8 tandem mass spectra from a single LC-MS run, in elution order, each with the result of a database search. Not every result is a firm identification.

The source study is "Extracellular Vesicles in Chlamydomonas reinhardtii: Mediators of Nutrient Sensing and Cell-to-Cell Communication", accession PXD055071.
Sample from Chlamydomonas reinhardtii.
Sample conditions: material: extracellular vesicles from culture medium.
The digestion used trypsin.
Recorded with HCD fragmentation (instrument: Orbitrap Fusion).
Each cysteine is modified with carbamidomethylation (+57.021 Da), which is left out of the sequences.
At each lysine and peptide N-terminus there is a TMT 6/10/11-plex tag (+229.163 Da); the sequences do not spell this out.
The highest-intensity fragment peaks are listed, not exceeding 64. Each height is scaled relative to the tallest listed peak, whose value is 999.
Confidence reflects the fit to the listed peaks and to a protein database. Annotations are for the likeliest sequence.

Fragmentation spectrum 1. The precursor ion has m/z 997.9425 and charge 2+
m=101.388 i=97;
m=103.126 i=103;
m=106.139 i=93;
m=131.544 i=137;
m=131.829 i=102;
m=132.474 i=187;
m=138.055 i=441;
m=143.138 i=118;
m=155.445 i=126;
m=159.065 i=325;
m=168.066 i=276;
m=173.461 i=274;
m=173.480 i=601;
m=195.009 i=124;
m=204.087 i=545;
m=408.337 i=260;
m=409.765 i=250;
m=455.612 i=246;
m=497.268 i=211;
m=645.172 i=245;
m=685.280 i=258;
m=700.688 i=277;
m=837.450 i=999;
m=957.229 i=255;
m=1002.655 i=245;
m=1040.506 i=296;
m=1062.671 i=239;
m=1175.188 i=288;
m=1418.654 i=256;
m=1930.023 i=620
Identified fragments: -
Rank 1: unknown

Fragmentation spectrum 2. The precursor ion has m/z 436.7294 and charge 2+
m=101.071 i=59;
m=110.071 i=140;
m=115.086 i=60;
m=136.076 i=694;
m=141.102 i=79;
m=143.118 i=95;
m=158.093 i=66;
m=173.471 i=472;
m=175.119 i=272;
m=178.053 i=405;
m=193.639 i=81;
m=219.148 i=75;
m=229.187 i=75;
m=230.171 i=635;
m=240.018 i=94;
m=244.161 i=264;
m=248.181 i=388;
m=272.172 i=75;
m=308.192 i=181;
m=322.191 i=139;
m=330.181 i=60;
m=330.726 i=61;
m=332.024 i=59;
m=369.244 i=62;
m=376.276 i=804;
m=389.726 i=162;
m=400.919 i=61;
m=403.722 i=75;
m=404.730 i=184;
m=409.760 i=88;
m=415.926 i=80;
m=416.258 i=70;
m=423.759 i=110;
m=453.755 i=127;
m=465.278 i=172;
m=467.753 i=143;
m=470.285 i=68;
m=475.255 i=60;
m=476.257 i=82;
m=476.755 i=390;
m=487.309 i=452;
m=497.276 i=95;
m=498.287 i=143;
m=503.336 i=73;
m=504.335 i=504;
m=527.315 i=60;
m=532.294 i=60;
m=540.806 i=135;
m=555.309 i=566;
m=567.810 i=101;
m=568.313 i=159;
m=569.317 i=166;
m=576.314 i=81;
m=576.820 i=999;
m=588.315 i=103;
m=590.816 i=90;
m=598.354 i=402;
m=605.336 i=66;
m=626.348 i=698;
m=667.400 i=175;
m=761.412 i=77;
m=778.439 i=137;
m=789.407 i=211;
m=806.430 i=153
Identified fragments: -
Rank 1: unknown

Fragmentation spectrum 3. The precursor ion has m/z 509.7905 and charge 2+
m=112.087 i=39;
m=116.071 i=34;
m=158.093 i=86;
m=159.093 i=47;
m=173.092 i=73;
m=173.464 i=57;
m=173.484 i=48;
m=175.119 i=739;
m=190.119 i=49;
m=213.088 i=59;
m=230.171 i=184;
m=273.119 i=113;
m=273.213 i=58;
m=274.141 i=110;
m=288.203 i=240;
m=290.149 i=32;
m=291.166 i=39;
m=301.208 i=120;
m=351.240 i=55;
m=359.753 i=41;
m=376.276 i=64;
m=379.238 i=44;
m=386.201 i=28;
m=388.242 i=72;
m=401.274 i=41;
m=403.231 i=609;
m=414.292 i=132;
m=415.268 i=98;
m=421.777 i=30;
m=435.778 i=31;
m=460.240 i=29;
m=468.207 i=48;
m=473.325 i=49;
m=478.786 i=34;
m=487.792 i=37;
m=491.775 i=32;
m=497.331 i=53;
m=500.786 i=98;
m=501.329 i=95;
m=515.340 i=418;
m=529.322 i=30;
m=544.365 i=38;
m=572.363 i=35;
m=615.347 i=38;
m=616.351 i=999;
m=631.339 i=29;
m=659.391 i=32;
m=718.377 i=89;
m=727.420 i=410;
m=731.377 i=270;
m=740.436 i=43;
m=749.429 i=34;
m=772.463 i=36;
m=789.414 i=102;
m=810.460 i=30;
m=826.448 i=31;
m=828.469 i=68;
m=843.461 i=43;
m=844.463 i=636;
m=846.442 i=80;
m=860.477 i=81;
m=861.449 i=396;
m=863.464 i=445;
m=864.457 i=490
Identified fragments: 175.119 [y1 +R], 288.203 [y2 +L], 403.231 [y3 +D], 631.339 [y5 +ID], 388.242 [b2 +GT], 501.329 [b3 +I], 616.351 [b4 +D], 731.377 [b5 +D], 844.463 [b6 +L], 158.093 [y1-NH3], 386.201 [y3-NH3], 826.448 [b6-H2O], 473.325 [a3], 500.786 [parent-H2O 2+], 112.087 [R-NH3 immonium], 230.171 [intact tag]
Rank 1: GTIDDLR - 30%

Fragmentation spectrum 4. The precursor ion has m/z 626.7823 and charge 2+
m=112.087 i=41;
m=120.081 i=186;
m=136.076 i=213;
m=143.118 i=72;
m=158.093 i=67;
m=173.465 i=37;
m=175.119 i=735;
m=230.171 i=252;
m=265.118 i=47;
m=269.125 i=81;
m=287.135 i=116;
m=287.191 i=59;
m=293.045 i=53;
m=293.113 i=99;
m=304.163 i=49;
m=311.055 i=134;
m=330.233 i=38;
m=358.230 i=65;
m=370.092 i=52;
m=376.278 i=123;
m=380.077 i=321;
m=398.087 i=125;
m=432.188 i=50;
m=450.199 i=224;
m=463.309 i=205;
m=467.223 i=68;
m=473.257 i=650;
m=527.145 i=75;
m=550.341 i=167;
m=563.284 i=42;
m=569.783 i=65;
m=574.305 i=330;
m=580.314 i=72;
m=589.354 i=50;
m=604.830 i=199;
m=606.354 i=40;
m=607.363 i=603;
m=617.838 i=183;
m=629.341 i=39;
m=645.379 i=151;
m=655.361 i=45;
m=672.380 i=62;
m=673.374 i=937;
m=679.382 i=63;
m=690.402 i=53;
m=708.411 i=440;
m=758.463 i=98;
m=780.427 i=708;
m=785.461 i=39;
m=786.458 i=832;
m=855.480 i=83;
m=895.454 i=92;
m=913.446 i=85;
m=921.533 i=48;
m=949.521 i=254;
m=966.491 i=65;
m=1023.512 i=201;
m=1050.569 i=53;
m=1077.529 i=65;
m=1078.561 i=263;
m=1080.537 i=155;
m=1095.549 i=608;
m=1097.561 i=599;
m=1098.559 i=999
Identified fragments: -
Rank 1: none found
Seems to contain ions of: GADTVIYER, charge 2, m/z 626.84; its peaks: 175.119 [y1], 304.163 [y2], 358.230 [b2], 467.223 [y3], 473.257 [b3], 574.305 [b4], 673.374 [b5], 679.382 [y5], 780.427 [y6], 786.458 [b6], 895.454 [y7], 949.521 [b7], 966.491 [y8], 1078.561 [b8]

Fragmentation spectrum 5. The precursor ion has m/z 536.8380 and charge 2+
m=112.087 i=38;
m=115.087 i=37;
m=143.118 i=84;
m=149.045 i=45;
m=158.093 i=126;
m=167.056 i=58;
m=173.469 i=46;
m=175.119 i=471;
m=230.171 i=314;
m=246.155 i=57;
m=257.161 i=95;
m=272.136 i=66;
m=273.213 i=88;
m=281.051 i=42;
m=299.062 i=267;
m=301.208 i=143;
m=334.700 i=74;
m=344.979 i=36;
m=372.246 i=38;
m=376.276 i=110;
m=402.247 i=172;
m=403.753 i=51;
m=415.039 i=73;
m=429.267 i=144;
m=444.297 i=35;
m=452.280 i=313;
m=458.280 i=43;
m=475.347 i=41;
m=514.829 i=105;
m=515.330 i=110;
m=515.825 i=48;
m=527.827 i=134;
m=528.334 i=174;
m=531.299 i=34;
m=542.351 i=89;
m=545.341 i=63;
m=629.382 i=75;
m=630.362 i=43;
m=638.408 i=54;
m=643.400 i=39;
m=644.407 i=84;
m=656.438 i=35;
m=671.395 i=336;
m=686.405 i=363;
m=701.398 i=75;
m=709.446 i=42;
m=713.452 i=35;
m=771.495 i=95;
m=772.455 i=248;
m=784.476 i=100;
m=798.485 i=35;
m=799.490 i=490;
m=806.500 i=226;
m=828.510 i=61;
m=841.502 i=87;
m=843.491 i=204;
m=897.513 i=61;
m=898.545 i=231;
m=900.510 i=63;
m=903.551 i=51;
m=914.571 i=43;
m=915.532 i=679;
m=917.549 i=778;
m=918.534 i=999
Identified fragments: 175.119 [y1 +R], 444.297 [y4 +GLV], 545.341 [y5 +T], 644.407 [y6 +V], 301.208 [b1 +A], 429.267 [b2 +Q], 528.334 [b3 +V], 629.382 [b4 +T], 686.405 [b5 +G], 799.490 [b6 +L], 898.545 [b7 +V], 158.093 [y1-NH3], 257.161 [y2-NH3], 273.213 [a1], 771.495 [a6], 527.827 [parent-H2O 2+], 112.087 [R-NH3 immonium], 230.171 [intact tag]
Rank 1: AQVTGLVR - 95%
PTMs: only the fixed ones
Monoisotopic mass: 1071.6603 Da
Matched intensity: 33%

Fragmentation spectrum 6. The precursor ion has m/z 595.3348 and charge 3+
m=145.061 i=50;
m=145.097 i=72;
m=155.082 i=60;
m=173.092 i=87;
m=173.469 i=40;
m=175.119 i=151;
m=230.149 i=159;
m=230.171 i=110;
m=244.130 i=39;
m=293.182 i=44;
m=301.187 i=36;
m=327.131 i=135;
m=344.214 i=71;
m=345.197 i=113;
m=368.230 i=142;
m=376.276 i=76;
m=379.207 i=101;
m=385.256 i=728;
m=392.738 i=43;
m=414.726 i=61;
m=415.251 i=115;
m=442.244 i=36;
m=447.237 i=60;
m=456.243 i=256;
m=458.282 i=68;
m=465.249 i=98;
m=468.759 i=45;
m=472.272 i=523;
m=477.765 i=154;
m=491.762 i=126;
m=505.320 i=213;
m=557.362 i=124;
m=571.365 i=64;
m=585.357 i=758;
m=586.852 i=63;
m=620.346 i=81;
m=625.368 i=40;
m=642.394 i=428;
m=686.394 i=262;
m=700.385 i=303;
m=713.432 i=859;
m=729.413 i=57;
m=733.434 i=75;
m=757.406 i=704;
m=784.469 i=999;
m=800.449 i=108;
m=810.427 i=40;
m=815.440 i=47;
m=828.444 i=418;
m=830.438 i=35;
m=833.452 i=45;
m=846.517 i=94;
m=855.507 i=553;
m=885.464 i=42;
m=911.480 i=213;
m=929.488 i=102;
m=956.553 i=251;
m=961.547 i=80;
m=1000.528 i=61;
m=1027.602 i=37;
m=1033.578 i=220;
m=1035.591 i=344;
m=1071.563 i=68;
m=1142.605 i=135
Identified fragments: -
Rank 1: not identified

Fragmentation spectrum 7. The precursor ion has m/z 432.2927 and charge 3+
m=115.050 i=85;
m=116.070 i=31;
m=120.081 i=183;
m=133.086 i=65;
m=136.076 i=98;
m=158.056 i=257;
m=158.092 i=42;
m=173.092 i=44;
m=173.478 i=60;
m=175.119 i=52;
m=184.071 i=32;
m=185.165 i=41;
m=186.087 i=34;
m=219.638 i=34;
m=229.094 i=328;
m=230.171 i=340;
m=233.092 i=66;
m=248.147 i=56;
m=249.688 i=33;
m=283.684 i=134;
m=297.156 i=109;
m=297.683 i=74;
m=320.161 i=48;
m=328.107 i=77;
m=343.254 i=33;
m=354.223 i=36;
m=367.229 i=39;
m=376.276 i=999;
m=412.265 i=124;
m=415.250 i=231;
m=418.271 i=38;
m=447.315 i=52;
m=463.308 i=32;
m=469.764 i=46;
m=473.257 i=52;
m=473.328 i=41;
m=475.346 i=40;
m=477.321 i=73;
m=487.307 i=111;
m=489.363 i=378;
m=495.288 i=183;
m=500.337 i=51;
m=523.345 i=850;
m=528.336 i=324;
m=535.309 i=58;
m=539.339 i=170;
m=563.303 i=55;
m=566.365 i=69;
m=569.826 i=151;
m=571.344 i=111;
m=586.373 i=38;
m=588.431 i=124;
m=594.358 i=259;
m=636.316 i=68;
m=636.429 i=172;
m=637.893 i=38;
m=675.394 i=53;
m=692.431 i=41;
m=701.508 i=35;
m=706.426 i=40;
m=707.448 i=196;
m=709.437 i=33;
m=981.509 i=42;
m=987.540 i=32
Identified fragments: 376.276 [y1 +K], 489.363 [y2 +L], 588.431 [y3 +V], 701.508 [y4 +L], 367.229 [b1 +H], 219.638 [b2 2+ +A], 495.288 [b3 +G], 248.147 [b3 2+], 594.358 [b4 +V], 297.683 [b4 2+], 707.448 [b5 +L], 354.223 [b5 2+], 566.365 [a4], 230.171 [intact tag]
Rank 1: HAGVLVLK - 95%
PTMs: only the fixed ones
Monoisotopic mass: 1293.8538 Da
Matched intensity: 36%

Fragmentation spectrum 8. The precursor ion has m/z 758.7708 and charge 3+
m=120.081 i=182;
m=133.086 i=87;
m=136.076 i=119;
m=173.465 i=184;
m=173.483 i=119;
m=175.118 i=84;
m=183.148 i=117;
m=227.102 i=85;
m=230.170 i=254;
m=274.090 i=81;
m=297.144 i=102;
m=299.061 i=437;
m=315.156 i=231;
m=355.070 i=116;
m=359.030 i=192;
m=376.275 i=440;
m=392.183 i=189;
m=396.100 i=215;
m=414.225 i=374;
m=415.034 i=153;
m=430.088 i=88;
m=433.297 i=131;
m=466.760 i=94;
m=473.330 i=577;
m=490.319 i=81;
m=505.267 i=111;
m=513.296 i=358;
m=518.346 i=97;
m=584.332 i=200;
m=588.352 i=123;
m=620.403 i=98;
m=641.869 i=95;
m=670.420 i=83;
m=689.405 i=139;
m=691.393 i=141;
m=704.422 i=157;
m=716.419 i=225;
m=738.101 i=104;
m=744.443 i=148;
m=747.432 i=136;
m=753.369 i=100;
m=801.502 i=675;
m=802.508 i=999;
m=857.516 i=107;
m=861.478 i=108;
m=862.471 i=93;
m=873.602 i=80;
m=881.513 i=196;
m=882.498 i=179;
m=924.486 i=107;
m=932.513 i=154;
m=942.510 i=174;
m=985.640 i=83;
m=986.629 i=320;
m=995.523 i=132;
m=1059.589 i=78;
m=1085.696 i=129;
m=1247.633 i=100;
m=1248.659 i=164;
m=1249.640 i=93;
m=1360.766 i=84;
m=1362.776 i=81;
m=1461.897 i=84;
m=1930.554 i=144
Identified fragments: -
Rank 1: not identified